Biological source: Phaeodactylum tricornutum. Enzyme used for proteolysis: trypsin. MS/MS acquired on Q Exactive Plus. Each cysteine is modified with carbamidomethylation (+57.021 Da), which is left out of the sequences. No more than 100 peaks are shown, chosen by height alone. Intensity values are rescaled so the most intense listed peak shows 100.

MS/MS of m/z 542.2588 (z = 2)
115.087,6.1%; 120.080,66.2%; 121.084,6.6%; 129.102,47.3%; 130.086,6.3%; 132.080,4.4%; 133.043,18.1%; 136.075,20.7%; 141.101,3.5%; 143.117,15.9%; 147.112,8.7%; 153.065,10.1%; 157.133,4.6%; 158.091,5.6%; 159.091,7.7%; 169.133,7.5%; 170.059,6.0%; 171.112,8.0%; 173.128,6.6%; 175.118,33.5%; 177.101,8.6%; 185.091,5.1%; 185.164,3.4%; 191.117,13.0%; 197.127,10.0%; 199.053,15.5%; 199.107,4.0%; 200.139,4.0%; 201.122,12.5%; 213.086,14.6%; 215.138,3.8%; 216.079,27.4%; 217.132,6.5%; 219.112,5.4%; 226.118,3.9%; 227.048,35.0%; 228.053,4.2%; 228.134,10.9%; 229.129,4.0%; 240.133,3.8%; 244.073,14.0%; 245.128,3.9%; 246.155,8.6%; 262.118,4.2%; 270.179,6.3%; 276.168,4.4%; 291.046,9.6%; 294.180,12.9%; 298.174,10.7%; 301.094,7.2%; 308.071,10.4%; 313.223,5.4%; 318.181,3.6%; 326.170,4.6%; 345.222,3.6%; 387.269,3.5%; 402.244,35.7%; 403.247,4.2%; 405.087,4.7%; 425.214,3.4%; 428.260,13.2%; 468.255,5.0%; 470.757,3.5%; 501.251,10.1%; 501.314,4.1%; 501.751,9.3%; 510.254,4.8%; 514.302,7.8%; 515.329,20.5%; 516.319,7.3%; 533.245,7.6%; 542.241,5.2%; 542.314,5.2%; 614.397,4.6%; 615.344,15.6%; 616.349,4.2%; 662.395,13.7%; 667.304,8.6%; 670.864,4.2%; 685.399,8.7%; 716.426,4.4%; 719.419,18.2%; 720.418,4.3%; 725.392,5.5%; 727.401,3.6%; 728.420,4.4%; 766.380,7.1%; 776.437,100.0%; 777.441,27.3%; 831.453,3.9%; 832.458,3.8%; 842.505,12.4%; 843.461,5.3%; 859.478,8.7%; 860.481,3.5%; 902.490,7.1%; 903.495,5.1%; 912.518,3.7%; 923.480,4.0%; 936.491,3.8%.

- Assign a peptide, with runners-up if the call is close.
  CM[+15.9949]GGFLGVAR
Chance of being right: 99%

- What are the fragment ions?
  imm(F) = 120.080; imm(F) 13C = 121.084; a1 = 133.043; y1-NH3 = 158.091; y1 = 175.118; int. GVA = 228.134; y2-NH3 = 229.129; b2-CH4SO = 244.073; y2 = 246.155; int. GGF = 262.118; int. LGV = 270.179; b3-CH4SO = 301.094; b2 = 308.071; int. GFL = 318.181; y3 = 345.222; y4 = 402.244; y4 13C = 403.247; precursor-CH4SO++ = 510.254; y5 = 515.329; precursor-H2O++ = 533.245; y6 = 662.395; y7 = 719.419; y7 13C = 720.418; y8 = 776.437; y8 13C = 777.441; y9-CH4SO = 859.478; y9-CH4SO 13C = 860.481; y9 = 923.480
Probable second peptide in the scan: FASDGDKADSIELVR/3 at m/z 541.61, with b2 = 219.112; y3 = 387.269; y6 = 716.426; y7 = 831.453; y8 = 902.490